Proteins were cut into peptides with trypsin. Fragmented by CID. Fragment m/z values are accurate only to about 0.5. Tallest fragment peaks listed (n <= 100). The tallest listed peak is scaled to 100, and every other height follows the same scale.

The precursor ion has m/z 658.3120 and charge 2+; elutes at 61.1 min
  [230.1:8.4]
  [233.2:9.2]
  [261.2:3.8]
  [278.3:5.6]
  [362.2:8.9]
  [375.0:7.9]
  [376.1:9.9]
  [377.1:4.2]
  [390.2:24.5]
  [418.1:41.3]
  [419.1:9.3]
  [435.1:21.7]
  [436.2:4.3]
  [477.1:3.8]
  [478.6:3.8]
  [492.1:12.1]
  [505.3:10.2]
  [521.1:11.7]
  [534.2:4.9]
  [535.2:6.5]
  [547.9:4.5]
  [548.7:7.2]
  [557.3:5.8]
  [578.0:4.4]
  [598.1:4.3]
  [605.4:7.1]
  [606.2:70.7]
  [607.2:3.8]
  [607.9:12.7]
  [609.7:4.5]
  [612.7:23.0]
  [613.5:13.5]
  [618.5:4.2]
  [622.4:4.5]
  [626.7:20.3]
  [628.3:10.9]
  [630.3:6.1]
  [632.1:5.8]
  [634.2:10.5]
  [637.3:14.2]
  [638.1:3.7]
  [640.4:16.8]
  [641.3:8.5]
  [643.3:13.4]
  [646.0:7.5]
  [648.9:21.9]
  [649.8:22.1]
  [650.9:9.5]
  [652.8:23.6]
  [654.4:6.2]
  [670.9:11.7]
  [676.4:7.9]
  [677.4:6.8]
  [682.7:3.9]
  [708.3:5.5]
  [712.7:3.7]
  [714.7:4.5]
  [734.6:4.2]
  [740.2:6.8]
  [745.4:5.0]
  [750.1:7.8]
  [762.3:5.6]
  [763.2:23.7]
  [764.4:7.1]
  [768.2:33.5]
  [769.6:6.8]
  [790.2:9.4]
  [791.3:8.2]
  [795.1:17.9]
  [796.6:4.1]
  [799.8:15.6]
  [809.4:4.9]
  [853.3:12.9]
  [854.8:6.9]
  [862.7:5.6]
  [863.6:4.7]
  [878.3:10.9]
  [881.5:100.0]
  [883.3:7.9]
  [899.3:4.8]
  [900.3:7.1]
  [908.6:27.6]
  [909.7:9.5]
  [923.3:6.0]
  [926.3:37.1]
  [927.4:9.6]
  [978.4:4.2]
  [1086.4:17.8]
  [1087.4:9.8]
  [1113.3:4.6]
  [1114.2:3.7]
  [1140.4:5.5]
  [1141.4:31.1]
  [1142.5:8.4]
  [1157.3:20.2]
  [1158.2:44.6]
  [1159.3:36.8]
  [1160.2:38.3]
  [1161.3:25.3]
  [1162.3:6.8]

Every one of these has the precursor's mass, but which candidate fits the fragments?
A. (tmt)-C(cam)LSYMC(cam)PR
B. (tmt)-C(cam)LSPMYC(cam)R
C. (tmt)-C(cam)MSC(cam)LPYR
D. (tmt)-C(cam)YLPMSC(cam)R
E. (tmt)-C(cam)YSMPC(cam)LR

Answer: C

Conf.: 99%
Assigned peaks: 435.1 [y3] | 708.3 [y5] | 795.1 [y6] | 926.3 [y7] | 390.2 [b1] | 521.1 [b2] | 768.2 [b4] | 881.5 [b5] | 978.4 [b6] | 1141.4 [b7] | 418.1 [y3-NH3] | 750.1 [b4-H2O] | 362.2 [a1] | 419.1 [y3-NH3 13C] | 436.2 [y3 13C] | 927.4 [y7 13C] | 1142.5 [b7 13C]